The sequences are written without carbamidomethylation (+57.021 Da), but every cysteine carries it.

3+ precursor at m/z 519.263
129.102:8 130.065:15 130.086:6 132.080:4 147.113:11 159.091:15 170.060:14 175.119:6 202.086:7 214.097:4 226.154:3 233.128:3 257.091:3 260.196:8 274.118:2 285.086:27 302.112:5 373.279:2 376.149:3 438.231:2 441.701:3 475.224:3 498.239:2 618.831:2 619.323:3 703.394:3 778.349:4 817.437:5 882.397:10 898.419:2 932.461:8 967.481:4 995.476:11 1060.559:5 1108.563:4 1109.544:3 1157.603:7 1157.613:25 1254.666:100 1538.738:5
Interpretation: WDPPKDNGGSEILK (confident, 99%)
Modified residues: none
Formula: C69H106N18O23
Calculated mass: 1554.7678 Da
Intensity explained: 60%
Bonds covered: 9 of 13
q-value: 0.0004
Precursor neutral mass: 1554.767 Da
Annotation: y1 147.11, y2 260.20, y3 373.28, y7 703.39, y8 817.44, y9 932.46, y10 1060.56, y11 1157.61, y12 1254.67, b2 302.11, y1-H2O 129.10, y1-NH3 130.09, y12-H2O^2 618.83, y12-NH3^2 619.32, a2 274.12, int PK 226.15, int DPPK 438.23, immonium W 159.09

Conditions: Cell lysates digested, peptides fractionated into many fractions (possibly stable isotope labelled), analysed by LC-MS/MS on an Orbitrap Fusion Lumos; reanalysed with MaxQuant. Sample conditions: material: cells. The protein sample was treated with trypsin for digestion. Tandem mass spectra were obtained on Orbitrap Fusion Lumos.